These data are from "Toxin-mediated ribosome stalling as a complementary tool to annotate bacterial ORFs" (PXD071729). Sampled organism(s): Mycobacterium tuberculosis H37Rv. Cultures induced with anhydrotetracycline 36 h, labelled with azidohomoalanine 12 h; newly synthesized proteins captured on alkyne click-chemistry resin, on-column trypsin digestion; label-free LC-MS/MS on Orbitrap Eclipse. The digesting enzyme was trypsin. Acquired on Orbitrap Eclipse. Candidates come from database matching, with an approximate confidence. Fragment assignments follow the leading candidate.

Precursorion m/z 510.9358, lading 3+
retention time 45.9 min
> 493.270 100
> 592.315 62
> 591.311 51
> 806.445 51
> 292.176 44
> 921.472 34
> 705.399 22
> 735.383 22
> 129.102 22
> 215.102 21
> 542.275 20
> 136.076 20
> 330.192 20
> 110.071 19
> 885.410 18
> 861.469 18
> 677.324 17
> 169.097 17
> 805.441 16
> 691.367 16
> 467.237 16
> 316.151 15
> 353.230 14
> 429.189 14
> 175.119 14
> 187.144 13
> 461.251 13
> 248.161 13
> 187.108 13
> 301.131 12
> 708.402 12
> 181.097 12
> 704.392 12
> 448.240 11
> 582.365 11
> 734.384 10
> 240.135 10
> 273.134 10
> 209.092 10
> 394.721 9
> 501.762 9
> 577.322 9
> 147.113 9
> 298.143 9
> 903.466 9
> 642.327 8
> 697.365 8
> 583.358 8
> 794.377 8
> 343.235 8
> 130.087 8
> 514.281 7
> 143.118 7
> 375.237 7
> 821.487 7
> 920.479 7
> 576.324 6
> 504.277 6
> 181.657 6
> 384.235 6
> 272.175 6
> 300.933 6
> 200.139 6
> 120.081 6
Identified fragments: Imm-H at 110.071; y1-H2O at 129.102; y1-NH3 at 130.087; Imm-Y at 136.076; y1 at 147.113; y2 at 248.161; a2 at 273.134; b2 at 301.131; b4 at 429.189; y4 at 448.240; a5 at 514.281; b5 at 542.275; y5 at 576.324; b12++ at 642.327; y6 at 691.367; y13++ at 697.365; y8 at 861.469
ID: HYGALQGLDKAETK - secure
Formula: C67H107N19O22; Bonds covered: 10 of 13; Protein: 2,3-bisphosphoglycerate-dependent phosphoglycerate mutase (gpmA, P9WIC9); Species: Mycobacterium tuberculosis
Probable second peptide in the scan: VDTISEVTR [z=2] - y1 at 175.119; b2 at 215.102; b3 at 316.151; y3 at 375.237; y4 at 504.277; y5 at 591.311; y6 at 704.392; y7 at 805.441